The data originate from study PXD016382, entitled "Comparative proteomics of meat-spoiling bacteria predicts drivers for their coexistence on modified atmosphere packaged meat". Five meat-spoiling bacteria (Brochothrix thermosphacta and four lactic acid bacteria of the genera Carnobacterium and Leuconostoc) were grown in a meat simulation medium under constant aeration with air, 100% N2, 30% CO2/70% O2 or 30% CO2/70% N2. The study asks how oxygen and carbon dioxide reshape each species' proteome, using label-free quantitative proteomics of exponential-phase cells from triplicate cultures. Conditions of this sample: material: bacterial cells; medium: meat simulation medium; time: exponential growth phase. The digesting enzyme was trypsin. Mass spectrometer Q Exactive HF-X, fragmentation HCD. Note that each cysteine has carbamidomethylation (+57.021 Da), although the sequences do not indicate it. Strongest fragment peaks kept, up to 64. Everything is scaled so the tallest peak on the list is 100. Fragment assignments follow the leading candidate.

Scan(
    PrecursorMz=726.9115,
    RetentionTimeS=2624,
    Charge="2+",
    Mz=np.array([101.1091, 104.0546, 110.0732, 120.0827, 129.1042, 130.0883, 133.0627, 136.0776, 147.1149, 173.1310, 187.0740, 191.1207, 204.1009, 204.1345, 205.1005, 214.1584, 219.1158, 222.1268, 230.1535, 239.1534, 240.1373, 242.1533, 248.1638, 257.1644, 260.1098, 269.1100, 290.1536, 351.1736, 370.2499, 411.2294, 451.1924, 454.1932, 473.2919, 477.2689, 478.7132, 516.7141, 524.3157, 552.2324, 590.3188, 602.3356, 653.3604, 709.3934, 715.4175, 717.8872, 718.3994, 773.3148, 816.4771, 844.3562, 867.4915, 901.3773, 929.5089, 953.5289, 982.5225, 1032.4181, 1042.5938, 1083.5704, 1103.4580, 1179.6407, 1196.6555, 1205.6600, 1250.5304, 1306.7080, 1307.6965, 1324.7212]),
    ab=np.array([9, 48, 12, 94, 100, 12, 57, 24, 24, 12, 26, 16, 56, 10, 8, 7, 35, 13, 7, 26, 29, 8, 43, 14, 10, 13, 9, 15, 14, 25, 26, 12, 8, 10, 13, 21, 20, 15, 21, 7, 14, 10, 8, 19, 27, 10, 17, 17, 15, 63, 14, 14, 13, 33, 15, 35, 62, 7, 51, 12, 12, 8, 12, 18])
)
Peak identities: y1 +K = 147.1149; y2 +T = 248.1638; y3 +Y = 411.2294; y4 +L = 524.3157; y5 +E = 653.3604; y7 +TI = 867.4915; y8 +D = 982.5225; y9 +T = 1083.5704; y10 +L = 1196.6555; y11 +Q = 1324.7212; b2 +KQ = 257.1644; b3 +L = 370.2499; b8 = 929.5089; b9 +L = 1042.5938; b10 +Y = 1205.6600; b11 +T = 1306.7080; y1-H2O = 129.1042; y1-NH3 = 130.0883; y2-H2O = 230.1535; y10-NH3 = 1179.6407; y10-NH3 2+ = 590.3188; y11-NH3 = 1307.6965; b2-H2O = 239.1534; b2-NH3 = 240.1373; a1 = 101.1091; parent-NH3 2+ = 718.3994; immonium Y = 136.0776
Ranked matches:
1) KQLTDTIELYTK, 99%
PTMs: none
Molecular formula: C65H109N15O22
Monoisotopic mass: 1451.7872 Da
Intensity explained: 42%
Bonds covered: 10 of 11
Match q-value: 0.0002
Stretches of unproven order: T6-I7